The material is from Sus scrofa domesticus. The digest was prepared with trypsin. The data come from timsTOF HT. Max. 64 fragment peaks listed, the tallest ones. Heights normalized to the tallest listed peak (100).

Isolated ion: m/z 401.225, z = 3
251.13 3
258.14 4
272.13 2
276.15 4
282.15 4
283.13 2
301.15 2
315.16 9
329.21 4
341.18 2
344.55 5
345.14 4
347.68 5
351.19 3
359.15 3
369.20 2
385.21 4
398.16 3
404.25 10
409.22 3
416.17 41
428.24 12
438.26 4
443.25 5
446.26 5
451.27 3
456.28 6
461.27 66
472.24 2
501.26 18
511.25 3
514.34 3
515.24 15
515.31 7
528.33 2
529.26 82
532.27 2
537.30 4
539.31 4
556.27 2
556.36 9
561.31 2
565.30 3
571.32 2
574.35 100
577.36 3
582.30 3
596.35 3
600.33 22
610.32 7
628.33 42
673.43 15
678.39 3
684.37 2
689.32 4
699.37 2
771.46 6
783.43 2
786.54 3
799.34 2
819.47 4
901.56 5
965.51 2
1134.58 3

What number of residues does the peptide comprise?
The peptide is 11 residues long.

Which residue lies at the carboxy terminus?
Lysine, written K.

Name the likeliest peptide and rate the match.
GDKDIVIGKEK (99%)

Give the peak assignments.
301.15 = b3, 315.16 = internal-GKE, 359.15 = internal-DKD, 398.16 = b4-H2O, 404.25 = y3, 416.17 = b4, 443.25 = y4-H2O, 451.27 = y8++, 456.28 = internal-KDIV, 461.27 = y4, 501.26 = a5, 511.25 = b5-H2O, 529.26 = b5, 574.35 = y5, 600.33 = a6, 610.32 = b6-H2O, 628.33 = b6, 673.43 = y6

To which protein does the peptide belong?
Fibrinogen alpha chain (A0A8D1JIP8), residues 503 to 513 (not unique: other genes encoding it, 15).

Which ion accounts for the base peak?
Ion y5 is the peak at m/z 574.35: the last 5 residues (IGKEK), charge 1+.